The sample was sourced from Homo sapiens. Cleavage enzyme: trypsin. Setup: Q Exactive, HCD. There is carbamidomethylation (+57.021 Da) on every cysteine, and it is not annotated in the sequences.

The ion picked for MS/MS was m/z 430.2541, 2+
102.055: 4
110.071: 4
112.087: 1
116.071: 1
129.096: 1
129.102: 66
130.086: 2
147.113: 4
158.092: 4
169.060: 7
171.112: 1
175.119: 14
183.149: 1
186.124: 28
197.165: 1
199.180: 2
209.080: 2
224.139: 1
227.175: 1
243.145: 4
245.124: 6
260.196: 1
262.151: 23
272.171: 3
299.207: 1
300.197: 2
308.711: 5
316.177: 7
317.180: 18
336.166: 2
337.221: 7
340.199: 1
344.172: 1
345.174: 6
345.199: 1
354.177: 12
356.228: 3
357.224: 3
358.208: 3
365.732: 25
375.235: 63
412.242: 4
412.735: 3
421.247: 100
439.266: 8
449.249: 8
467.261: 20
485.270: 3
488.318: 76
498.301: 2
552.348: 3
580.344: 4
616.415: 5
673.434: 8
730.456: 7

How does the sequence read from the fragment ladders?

The precursor at m/z 430.2541, charge 2+, has a neutral mass of 858.494 Da.

Here is the y series, read from the C-terminus and starting from water plus a proton (19.018):
y1 175.119: +156.101 = R
y2 262.151: +87.032 = S
y3 375.235: +113.084 = L/I
y4 488.318: +113.083 = L/I
y5 616.415: +128.097 = K
y6 730.456: +114.041 = N
How far from the last y ion to MH+? 129.04 = E

Match = ENKIISR, mass (calc.) = 858.492 Da. These steps cannot tell L from I.

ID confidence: 99%
Fragment assignments: 175.119 (y1), 262.151 (y2), 375.235 (y3), 488.318 (y4), 616.415 (y5), 308.711 (y5^2+), 730.456 (y6), 365.732 (y6^2+), 485.270 (b4), 158.092 (y1-17), 245.124 (y2-17), 357.224 (y3-18), 358.208 (y3-17), 300.197 (y5-17^2+), 354.177 (b3-18), 467.261 (b4-18), 580.344 (b5-18), 102.055 (a1), 421.247 (p-18^2+), 199.180 (int II-28), 227.175 (int II), 243.145 (int NK), 356.228 (int NKI), 112.087 (immonium R-17)